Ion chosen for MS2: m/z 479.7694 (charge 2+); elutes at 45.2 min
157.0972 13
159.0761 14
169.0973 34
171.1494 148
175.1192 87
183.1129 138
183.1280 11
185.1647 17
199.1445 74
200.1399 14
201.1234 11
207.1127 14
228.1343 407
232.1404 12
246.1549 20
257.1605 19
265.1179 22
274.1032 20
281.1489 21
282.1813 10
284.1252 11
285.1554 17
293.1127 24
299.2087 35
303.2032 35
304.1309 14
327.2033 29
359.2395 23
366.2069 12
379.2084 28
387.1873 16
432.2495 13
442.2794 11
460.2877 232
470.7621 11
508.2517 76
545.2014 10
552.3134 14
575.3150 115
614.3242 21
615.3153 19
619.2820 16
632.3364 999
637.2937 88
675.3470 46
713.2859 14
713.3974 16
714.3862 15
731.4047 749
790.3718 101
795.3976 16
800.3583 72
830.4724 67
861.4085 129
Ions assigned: 175.1192 y1; 246.1549 y2; 359.2395 y3; 460.2877 y4; 575.3150 y5; 632.3364 y6; 731.4047 y7; 366.2069 y7(2+); 830.4724 y8; 228.1343 b3; 327.2033 b4; 442.2794 y4-18; 614.3242 y6-18; 615.3153 y6-17; 713.3974 y7-18; 200.1399 a3; 299.2087 a4; 470.7621 precursor-18(2+); 157.0972 int. VG; 171.1494 int. VV-28; 199.1445 int. VV; 274.1032 int. GDT; 387.1873 int. GDTL
Call: GAVVGDTLAR, 99%
Modified residues: none
Theoretical neutral mass: 957.5243 Da
Precursor error: -0.1 ppm
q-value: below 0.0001
Protein: Arginine--tRNA ligase (argS, O67068)
Another precursor seems to contribute: GTYEEFGR (2+), giving 159.0761 b2; 232.1404 y2; 379.2084 y3; 508.2517 y4; 637.2937 y5; 800.3583 y6

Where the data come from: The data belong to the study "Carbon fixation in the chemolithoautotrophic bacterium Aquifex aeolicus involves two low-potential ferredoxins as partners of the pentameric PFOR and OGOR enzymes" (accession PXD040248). The biological material was derived from Aquifex aeolicus. Sample conditions: strain: VF5; material: cells; medium: SME mineral medium with thiosulfate under H2/CO2; time: late exponential phase; extract: total protein extract (5% SDS), S-Trap digestion. For digestion, trypsin was used. Run on Q Exactive, fragmented with HCD.